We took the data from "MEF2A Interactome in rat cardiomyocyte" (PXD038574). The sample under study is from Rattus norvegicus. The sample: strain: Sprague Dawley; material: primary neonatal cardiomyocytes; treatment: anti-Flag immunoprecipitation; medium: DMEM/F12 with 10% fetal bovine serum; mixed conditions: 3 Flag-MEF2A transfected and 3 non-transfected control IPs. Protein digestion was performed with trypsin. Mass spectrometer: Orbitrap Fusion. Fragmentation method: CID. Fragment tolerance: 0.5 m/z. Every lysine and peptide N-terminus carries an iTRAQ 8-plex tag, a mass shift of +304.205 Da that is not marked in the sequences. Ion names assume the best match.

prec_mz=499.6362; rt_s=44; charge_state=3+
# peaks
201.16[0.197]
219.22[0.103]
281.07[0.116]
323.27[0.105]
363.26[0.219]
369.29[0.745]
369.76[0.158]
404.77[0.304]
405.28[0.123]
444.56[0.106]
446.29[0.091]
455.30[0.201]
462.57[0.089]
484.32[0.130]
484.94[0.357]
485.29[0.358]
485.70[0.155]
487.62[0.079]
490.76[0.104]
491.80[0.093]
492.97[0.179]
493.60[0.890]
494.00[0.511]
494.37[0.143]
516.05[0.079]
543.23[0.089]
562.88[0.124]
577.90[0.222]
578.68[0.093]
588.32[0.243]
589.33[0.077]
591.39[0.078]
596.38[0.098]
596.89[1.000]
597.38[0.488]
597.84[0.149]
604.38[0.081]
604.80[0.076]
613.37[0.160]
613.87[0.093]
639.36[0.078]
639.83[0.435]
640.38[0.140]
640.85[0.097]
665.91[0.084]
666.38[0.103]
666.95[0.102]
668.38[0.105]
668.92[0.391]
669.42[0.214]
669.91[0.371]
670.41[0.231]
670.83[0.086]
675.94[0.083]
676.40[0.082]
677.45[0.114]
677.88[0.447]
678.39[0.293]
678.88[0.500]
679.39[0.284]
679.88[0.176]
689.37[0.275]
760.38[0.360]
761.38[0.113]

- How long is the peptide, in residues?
  Number of residues: 9.

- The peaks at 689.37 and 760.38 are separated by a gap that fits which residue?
  For a gap of 71.01, the match is alanine (A), with residue mass 71.04.

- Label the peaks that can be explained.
  493.60 (precursor-18^3); 369.29 (b1^2); 760.38 (y8); 404.77 (b2^2); 689.37 (y7); 588.32 (y6); 455.30 (b3^2); 613.37 (b7^2); 562.88 (b6^2); 761.38 (y8 isotope); 589.33 (y6 isotope)

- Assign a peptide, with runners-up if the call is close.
  * KATGSATPR (very high)